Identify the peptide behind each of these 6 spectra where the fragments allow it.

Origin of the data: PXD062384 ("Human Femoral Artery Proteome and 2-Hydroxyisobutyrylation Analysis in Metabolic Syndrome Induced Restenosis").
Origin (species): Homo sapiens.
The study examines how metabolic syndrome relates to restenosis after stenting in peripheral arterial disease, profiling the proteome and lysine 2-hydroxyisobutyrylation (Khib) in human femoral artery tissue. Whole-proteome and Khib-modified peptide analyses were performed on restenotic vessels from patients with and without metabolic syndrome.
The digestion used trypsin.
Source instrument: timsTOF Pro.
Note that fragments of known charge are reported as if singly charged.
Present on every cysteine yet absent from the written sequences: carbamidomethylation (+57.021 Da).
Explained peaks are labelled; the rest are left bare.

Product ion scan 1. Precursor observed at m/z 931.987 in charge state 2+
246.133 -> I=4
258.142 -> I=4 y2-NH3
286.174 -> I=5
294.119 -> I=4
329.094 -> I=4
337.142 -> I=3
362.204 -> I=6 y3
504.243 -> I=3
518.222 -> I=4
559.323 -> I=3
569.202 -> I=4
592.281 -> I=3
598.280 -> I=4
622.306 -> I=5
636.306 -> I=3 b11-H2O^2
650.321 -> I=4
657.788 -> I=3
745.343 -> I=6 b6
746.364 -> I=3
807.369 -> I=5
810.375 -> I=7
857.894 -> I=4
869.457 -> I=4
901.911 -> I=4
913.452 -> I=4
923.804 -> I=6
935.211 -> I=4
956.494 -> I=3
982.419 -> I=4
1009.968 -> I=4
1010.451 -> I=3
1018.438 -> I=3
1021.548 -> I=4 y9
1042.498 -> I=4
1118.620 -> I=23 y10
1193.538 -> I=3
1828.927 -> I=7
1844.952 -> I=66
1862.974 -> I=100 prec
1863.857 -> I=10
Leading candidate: QLMDEKPQFTALVSQK 60%

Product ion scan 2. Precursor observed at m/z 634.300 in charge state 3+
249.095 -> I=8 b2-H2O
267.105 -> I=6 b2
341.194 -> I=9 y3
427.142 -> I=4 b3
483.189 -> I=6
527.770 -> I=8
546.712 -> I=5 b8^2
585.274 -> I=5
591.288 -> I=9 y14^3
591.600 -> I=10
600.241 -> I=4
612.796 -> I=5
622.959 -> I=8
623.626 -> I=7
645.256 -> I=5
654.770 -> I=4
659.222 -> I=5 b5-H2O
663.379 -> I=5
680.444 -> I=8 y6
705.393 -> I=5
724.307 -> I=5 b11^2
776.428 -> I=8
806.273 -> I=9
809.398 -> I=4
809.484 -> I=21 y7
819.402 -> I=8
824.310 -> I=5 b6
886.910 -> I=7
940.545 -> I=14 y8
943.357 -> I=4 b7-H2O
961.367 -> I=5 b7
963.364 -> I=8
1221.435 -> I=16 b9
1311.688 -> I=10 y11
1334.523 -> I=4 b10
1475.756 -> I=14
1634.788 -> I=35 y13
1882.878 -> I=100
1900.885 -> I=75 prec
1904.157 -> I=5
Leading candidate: EHCYSFHMELLLGHK 99%
PTMs: only the fixed ones
Protein match: C-type mannose receptor 2 (MRC2, Q9UBG0)
Species: Homo sapiens

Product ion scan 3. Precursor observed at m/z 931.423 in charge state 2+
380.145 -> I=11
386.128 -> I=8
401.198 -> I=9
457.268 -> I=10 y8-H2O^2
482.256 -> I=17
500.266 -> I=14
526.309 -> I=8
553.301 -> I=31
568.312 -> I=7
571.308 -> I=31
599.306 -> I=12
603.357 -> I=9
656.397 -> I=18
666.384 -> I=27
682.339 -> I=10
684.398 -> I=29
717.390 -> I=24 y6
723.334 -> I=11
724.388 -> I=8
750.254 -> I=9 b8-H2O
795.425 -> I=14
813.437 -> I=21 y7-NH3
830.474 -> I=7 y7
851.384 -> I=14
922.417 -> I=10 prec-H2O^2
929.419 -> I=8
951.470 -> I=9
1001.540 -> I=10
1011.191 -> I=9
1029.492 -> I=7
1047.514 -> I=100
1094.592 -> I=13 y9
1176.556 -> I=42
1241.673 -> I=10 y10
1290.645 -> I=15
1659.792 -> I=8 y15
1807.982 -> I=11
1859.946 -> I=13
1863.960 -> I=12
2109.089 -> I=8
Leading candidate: SDGCGGSFYTLDSLNLR 90%
PTMs: only the fixed ones
Protein match: Huntingtin (HTT, P42858)
Species: Homo sapiens

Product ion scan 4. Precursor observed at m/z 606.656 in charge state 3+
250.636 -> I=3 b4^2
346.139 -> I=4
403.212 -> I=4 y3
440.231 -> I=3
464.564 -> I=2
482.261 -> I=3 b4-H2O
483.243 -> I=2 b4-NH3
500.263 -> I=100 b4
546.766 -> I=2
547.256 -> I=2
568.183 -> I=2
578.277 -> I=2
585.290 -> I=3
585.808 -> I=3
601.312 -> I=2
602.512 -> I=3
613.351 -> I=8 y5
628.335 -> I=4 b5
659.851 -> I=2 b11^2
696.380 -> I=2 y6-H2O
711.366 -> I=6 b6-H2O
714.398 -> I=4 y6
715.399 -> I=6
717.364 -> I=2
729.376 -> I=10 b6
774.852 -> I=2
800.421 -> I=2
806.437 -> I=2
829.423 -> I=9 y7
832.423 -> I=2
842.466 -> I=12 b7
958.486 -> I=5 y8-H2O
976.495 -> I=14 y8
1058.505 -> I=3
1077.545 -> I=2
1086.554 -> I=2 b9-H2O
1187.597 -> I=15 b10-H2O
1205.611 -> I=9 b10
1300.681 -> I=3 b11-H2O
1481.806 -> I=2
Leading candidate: EKELQTIFDTLPPMR 99%
PTMs: none
Protein match: Dystrophin (DMD, P11532)
Species: Homo sapiens

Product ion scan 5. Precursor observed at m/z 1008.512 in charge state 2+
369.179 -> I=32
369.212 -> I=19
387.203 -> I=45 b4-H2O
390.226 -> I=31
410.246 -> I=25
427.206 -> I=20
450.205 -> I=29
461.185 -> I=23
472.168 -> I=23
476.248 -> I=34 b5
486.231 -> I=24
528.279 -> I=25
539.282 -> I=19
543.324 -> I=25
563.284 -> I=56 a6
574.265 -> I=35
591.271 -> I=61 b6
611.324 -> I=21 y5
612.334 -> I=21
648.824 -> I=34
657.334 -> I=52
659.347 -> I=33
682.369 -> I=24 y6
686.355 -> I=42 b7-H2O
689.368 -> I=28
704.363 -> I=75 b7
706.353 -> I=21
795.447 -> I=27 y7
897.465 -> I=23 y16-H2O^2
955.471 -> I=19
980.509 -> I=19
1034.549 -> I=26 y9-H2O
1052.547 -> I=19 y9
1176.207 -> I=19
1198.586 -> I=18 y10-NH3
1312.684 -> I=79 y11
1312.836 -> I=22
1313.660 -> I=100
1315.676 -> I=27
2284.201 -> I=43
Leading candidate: GFSLADIPYQEIAGEHLR 90%
PTMs: none
Protein match: Glypican-6 (GPC6, Q9Y625)
Species: Homo sapiens

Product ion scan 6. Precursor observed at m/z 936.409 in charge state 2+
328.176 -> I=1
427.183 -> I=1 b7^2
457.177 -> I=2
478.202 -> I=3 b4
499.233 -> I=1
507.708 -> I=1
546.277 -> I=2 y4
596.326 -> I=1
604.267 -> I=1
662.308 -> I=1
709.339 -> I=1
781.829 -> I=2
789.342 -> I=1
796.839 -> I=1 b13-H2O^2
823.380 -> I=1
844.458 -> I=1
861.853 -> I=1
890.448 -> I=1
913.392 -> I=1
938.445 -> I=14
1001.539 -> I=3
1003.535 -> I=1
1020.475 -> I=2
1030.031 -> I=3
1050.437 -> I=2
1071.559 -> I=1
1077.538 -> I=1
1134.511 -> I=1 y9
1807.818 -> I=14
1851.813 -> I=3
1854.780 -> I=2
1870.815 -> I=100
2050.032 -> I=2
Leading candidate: [Gln->pyro-Glu]-QQTHM[Oxidation]LDVMQDHFSR 85%
PTMs: cyclisation to pyroglutamate on the N-terminus and oxidation on M5
Protein match: Clusterin (CLU, P10909)
Species: Homo sapiens